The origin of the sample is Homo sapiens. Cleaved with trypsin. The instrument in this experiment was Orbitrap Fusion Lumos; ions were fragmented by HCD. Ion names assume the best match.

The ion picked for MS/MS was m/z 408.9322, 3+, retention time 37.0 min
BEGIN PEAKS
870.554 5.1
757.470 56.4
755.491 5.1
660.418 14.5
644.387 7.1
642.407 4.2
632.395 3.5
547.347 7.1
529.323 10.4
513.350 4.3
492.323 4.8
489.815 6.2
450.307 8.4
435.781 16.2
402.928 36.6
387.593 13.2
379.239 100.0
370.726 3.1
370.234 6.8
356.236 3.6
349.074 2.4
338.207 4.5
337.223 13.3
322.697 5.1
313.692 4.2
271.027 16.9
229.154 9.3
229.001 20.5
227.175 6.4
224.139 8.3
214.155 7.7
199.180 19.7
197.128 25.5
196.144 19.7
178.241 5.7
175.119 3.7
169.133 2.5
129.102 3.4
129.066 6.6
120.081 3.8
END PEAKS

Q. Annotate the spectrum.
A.
y2 +PL: 229.154
y4 +RK: 513.350
y5 +F: 660.418
y6 +P: 757.470
y6^2: 379.239
y7 +L: 870.554
y7^2: 435.781
y8^2 +L: 492.323
b9^2: 547.347
y6-17^2: 370.726
b2-18: 224.139
b3-18: 337.223
b3-17: 338.207
b4-18: 450.307
b8-18^2: 489.815
a2: 214.155
prec-18^3: 402.928
IL-28 internal: 199.180
IL internal: 227.175
PFRK internal: 529.323
imm. F: 120.081

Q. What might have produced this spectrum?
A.
- QILLPFRKPL, probability 0.99

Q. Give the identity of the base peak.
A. The signal at m/z 379.239 is annotated y6^2: the last 6 residues (PFRKPL), charge 2+.

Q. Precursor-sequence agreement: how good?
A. That is an error of -0.5 ppm, since the calculated m/z is 408.9324.

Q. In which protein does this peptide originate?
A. 2-oxoglutarate dehydrogenase-like, mitochondrial (OGDHL, Q9ULD0), residues 831 to 840 (not unique: other genes encoding it, 1).